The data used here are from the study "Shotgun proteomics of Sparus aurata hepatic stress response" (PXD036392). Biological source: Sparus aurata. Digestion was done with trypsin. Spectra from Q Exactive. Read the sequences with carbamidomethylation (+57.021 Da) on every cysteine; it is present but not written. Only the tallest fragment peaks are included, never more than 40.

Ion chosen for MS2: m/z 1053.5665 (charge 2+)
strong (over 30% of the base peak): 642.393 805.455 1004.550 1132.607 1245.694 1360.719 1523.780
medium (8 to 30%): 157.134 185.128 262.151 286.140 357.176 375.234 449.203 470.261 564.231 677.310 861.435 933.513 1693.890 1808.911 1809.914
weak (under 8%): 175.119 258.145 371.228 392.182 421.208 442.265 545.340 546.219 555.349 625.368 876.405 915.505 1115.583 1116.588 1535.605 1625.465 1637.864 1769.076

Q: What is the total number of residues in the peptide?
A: Length: 19 residues.

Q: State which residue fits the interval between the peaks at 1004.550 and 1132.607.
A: That is a gap of 128.057, so it matches glutamine (Q) (residue mass 128.059).

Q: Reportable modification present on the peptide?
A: Yes, deamidation on N4.

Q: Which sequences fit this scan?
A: ALLN[+0.9840]GLYDLQAQYPGILSR
Estimated probability: 99%

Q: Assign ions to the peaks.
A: a2 at 157.13 | y1 at 175.12 | b2 at 185.13 | y2 at 262.15 | internal LN[+0.9840]G at 286.14 | internal DLQ at 357.18 | internal GILS at 371.23 | y3 at 375.23 | internal LYD at 392.18 | a5 at 442.27 | internal N[+0.9840]GLY at 449.20 | b5 at 470.26 | y5 at 545.34 | y6-NH3 at 625.37 | y6 at 642.39 | y7 at 805.46 | b8 at 861.44 | y8-H2O at 915.51 | y8 at 933.51 | y9 at 1004.55 | y10-NH3 at 1115.58 | y10-NH3 iso1 at 1116.59 | y10 at 1132.61 | y11 at 1245.69 | y12 at 1360.72 | y13 at 1523.78 | y15 at 1693.89 | y16 at 1808.91 | y16 iso1 at 1809.91

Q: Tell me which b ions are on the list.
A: b2, b5 and b8.

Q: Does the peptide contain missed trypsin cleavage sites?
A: No missed sites.

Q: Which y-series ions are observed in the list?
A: y1, y2, y3, y5, y6, y7, y8, y9, y10, y11, y12, y13, y15 and y16.

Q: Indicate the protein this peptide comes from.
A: 4-aminobutyrate aminotransferase, mitochondrial (ABAT, A0A671UYV3), residues 414 to 432.